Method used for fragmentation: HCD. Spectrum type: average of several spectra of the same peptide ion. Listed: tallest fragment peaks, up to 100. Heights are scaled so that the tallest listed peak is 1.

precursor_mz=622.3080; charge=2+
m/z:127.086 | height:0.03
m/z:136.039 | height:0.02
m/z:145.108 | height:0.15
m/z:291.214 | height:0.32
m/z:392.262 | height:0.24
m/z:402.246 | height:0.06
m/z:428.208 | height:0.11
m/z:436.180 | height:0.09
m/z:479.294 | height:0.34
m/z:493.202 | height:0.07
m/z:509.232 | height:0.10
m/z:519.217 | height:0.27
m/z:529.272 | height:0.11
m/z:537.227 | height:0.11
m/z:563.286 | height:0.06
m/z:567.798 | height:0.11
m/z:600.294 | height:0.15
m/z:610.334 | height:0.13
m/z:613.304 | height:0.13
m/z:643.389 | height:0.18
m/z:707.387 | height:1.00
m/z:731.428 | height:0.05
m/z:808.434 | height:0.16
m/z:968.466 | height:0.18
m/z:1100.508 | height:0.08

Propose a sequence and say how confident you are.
{"[+144.1021]-MC[+57.0215]TPMSTK[+144.1021]": "99%"}

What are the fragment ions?
145.108 = whole tag | 291.214 = y1 | 392.262 = y2 | 436.180 = b2 | 479.294 = y3 | 509.232 = a3 | 519.217 = b3-H2O | 537.227 = b3 | 610.334 = y4 | 613.304 = precursor-H2O++ | 707.387 = y5 | 808.434 = y6 | 968.466 = y7

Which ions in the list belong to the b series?
b2 and b3.